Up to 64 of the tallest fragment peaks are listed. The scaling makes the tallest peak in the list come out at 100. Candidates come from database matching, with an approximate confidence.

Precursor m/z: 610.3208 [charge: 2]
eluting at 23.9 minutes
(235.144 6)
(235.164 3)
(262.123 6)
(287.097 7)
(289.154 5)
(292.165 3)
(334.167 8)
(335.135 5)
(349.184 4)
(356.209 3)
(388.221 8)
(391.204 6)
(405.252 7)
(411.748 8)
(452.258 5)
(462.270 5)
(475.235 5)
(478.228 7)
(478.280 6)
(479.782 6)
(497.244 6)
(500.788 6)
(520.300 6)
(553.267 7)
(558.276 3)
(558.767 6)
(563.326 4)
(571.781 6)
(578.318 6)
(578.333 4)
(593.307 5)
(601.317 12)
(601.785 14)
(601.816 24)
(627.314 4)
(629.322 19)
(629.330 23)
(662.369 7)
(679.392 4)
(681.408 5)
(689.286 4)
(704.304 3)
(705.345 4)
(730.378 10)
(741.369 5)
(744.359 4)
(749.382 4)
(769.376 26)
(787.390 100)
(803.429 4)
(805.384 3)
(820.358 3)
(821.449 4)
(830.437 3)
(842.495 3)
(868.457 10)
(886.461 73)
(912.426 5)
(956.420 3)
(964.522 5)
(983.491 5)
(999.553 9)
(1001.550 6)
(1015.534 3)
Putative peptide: GYLVGTPDELR
Estimated confidence: 0.99
Modifications: none
Explained intensity: 49%
Cleavages seen: 5 of 10
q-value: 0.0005
Annotated peaks:
(235.144 6) "?"
(235.164 3) "?"
(262.123 6) "?"
(287.097 7) "?"
(289.154 5) "?"
(292.165 3) "?"
(334.167 8) "?"
(335.135 5) "?"
(349.184 4) "?"
(356.209 3) "?"
(388.221 8) "?"
(391.204 6) "?"
(405.252 7) "?"
(411.748 8) "?"
(452.258 5) "?"
(462.270 5) "?"
(475.235 5) "?"
(478.228 7) "?"
(478.280 6) "?"
(479.782 6) "?"
(497.244 6) "?"
(500.788 6) "?"
(520.300 6) "?"
(553.267 7) "?"
(558.276 3) "?"
(558.767 6) "?"
(563.326 4) "?"
(571.781 6) "?"
(578.318 6) "?"
(578.333 4) "?"
(593.307 5) "?"
(601.317 12) "prec-H2O++"
(601.785 14) "?"
(601.816 24) "prec-NH3++"
(627.314 4) "?"
(629.322 19) "y5"
(629.330 23) "?"
(662.369 7) "?"
(679.392 4) "?"
(681.408 5) "?"
(689.286 4) "?"
(704.304 3) "?"
(705.345 4) "?"
(730.378 10) "y6"
(741.369 5) "?"
(744.359 4) "?"
(749.382 4) "?"
(769.376 26) "y7-H2O"
(787.390 100) "y7"
(803.429 4) "?"
(805.384 3) "?"
(820.358 3) "?"
(821.449 4) "?"
(830.437 3) "?"
(842.495 3) "?"
(868.457 10) "y8-H2O"
(886.461 73) "y8"
(912.426 5) "?"
(956.420 3) "?"
(964.522 5) "?"
(983.491 5) "?"
(999.553 9) "y9"
(1001.550 6) "?"
(1015.534 3) "?"

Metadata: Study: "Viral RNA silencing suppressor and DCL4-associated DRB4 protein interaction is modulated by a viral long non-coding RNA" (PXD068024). Organism of origin: Nicotiana benthamiana. Recorded for this sample: material: leaf; treatment: TurboID-EYFP-p14 (bait); extract: streptavidin enrichment of biotinylated proteins; dose: 200 µM biotin; time: 40 h post-infiltration plus 6 h biotin; method: timsTOF Pro 2, DDA. Digested with trypsin.